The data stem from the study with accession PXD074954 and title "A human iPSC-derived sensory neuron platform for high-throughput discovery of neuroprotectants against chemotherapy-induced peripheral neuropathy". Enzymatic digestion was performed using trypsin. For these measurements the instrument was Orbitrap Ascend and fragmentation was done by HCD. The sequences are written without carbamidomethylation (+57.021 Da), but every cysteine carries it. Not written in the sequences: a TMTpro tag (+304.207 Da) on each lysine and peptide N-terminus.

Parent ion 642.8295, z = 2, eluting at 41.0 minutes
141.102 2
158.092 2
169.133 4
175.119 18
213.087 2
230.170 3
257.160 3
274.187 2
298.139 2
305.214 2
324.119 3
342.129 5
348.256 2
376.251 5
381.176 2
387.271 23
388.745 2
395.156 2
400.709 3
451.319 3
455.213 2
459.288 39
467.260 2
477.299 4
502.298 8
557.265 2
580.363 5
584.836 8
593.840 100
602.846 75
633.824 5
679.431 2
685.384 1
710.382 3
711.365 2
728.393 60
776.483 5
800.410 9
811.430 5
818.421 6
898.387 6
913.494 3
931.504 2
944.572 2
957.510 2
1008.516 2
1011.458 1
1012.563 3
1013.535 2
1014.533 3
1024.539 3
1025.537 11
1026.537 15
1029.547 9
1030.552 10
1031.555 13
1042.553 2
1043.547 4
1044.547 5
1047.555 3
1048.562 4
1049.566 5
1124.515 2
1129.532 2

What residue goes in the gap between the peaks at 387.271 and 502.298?
The spacing comes out at 115.027. That corresponds to aspartate (D), residue mass 115.027.

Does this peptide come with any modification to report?
Yes, the peptide carries phosphorylation on T2.

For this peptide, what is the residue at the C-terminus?
Arginine, i.e. R.

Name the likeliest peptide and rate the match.
AT(ph)PEDLVR (99%)

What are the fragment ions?
y1 175.12, y2 274.19, y3 387.27, y4 502.30, y6 728.39, b1 376.25, b2 557.27, b5 898.39, y1-NH3 158.09, y2-NH3 257.16, y6-H2O 710.38, y6-NH3 711.37, y7-H3PO4 811.43, b2-H3PO4 459.29, b4-H3PO4 685.38, b5-H3PO4 800.41, b6-H3PO4 913.49, b7-H3PO4 1012.56, a1 348.26, p-H3PO4^2+ 593.84, p-H2O^2+ 633.82, int(PED-H2O) 324.12, int(PED) 342.13, int(PEDL) 455.21, intact tag 305.21

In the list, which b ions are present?
b1, b2 and b5.

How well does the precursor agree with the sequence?
Taking 642.8296 as the calculated m/z, the error equals -0.2 ppm.